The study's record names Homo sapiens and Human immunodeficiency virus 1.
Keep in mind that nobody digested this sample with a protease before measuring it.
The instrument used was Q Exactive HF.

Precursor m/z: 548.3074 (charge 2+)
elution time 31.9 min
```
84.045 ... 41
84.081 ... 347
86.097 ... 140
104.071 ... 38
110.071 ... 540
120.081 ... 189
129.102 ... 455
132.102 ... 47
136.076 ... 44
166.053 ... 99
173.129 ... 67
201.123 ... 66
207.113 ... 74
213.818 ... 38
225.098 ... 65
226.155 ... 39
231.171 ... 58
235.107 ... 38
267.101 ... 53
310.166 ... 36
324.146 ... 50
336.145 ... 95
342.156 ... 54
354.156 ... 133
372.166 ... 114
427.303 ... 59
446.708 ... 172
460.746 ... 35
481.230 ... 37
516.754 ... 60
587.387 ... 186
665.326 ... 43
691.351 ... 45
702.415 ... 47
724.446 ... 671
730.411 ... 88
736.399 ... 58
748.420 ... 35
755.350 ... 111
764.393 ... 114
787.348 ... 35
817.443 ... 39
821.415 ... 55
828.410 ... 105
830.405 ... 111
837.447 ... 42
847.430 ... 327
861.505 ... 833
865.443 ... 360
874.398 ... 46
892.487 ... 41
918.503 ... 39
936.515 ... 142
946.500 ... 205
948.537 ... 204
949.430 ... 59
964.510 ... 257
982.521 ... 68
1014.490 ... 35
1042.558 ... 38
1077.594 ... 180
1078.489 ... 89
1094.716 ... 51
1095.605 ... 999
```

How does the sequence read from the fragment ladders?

The precursor has m/z 548.3074 and charge 2+, which gives a neutral mass of 1094.600 Da.

Take water plus a proton (19.018) as the start and read the y series from the C-terminus:
y1 132.102: +113.084 = L/I
y2 231.171: +99.069 = V
y? 587.387: +356.216 = an unresolved gap
y? 724.446: +137.059 = H
y? 861.505: +137.059 = H
y? 948.537: +87.032 = S
From the end of the y ladder to the whole peptide (MH+): 147.07 = F

For the b series, read from the N-terminus and start from a proton (1.007):
b2 235.107: +234.100 = possibly A + Y, or F + S, or H + P
b3 372.166: +137.059 = H
b5 665.326: +293.160 = possibly H + R
b6 764.393: +99.067 = V
b7 865.443: +101.050 = T
b8 964.510: +99.067 = V
Step from the final b ion to the whole peptide (MH+ - H2O): 113.09 = L/I

Given the precursor mass, the b ion at 665.326 and the y ion at 587.387 break bonds that are 156.10 apart: R

So the match is FSHHRVTVL, and its mass works out to 1094.599 Da. Note that the steps do not separate L from I.

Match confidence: 0.99
Peak assignments: 132.102 = y1 | 231.171 = y2 | 587.387 = y5 | 724.446 = y6 | 861.505 = y7 | 948.537 = y8 | 235.107 = b2 | 372.166 = b3 | 665.326 = b5 | 764.393 = b6 | 865.443 = b7 | 964.510 = b8 | 354.156 = b3-H2O | 847.430 = b7-H2O | 946.500 = b8-H2O | 207.113 = a2 | 736.399 = a6 | 837.447 = a7 | 936.515 = a8 | 1095.605 = precursor | 173.129 = int VT-CO | 201.123 = int VT | 225.098 = int SH | 86.097 = imm L/I | 110.071 = imm H | 120.081 = imm F
Probably co-isolated: FGHGRFQTM[+15.9949]/2 at m/z 548.75, with 166.053 = y1 | 267.101 = y2 | 342.156 = b3 | 755.350 = y6 | 830.405 = b7 | 949.430 = y8